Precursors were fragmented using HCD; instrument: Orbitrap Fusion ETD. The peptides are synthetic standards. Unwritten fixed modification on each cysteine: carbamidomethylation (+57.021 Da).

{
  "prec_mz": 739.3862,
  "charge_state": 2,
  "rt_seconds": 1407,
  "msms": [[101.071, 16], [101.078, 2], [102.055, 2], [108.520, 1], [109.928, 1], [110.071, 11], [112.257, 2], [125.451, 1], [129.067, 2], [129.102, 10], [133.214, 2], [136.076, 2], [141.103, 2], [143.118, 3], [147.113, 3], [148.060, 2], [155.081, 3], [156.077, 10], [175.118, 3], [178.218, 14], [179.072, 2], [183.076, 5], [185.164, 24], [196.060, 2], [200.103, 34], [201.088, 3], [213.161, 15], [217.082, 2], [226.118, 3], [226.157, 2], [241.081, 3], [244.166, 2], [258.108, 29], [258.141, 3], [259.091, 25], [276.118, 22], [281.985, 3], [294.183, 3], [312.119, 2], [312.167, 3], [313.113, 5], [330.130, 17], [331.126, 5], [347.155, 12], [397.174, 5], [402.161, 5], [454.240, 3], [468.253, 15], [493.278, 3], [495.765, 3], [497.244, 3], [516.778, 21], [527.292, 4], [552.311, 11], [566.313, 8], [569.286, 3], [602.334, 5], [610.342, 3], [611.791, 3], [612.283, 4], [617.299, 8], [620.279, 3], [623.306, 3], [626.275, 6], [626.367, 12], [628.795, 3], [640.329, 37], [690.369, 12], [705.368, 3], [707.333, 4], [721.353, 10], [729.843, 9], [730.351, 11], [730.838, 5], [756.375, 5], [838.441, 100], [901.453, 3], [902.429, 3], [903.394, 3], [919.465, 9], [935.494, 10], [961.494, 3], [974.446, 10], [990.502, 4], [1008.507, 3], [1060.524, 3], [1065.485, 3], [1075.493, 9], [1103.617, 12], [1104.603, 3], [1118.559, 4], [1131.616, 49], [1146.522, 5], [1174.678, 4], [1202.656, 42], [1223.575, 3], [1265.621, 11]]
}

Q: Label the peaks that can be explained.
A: 838.44 -> b7, 1131.62 -> b10, 1202.66 -> b11, 640.33 -> y6, 200.10 -> int AQ, 258.11 -> y2-H2O, 259.09 -> y2-NH3, 185.16 -> a2, 276.12 -> y2, 516.78 -> b9++, 330.13 -> y3-NH3, 101.07 -> Q immonium, 213.16 -> b2, 468.25 -> b8++, 347.16 -> y3, 626.37 -> b5, 1103.62 -> a10, 1265.62 -> y11, 935.49 -> b8, 566.31 -> b10++, 527.29 -> int IEQR, 990.50 -> y9-H2O, 1118.56 -> y10-H2O, 1008.51 -> y9, 1104.60 -> a10 isotope, 493.28 -> int PPVAQ, 294.18 -> int PPV, 623.31 -> y6-NH3, 497.24 -> int QRPD, 148.06 -> y1, 102.06 -> E immonium

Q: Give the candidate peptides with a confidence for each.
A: VIEQRPDPPVAQE
Posterior probability: 0.99
Other contenders: nothing close

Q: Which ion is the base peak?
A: The ion at m/z 838.441 is b7, corresponding to the first 7 residues (VIEQRPD), charge 1+.

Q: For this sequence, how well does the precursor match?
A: The calculated m/z is 739.3859, so the error is +0.4 ppm.